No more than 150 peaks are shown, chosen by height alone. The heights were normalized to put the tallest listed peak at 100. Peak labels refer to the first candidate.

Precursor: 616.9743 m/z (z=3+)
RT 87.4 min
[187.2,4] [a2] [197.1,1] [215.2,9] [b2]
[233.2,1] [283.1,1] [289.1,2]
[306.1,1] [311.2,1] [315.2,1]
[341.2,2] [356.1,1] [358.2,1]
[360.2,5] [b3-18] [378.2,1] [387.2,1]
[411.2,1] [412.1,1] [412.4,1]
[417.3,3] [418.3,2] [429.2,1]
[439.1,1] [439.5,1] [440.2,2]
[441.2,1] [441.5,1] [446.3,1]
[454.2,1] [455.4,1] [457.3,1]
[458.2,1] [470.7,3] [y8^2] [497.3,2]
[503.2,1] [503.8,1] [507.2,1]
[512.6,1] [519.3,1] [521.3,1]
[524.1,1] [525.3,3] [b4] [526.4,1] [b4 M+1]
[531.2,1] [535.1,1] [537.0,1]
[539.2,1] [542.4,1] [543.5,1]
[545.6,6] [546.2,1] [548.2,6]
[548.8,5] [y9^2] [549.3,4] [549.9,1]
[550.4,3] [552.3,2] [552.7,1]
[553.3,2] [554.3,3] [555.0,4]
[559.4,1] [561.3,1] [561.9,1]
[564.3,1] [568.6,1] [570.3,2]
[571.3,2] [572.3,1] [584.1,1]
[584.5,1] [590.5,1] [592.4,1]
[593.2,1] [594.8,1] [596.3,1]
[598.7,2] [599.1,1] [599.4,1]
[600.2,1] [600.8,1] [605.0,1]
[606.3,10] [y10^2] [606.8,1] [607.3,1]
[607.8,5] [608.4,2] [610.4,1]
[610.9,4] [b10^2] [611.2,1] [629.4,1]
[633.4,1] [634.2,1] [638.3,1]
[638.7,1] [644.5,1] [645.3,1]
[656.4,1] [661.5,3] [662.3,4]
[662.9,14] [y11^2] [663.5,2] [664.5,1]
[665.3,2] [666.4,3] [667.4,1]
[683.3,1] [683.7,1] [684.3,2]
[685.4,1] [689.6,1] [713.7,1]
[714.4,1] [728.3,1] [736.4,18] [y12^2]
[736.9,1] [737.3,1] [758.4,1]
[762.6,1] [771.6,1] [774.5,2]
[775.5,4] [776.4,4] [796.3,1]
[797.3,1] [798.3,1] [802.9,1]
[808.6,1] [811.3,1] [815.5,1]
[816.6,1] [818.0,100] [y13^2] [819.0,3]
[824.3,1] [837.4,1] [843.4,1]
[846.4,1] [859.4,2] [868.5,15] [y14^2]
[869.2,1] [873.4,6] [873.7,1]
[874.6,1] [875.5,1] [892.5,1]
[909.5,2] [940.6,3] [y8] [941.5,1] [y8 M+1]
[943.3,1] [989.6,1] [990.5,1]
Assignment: ITYFLDRPDVMSTYK
Posterior probability: 0.99
Elemental formula: C85H129N19O25S
Mass error: -6.3 ppm
Backbone bonds with an ion: 8 of 14
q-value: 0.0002
Order not shown by the fragments: P8-V10, M11-K15

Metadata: The sample originates from Prymnesium parvum. Conditions of this sample: strain: 12B1; material: lyophilized cell pellet; extract: tryptic peptides (urea/SDS lysate). The proteins had been digested by trypsin. Acquisition: CID on Orbitrap Fusion. Expect fragment mass errors of up to 0.5 m/z.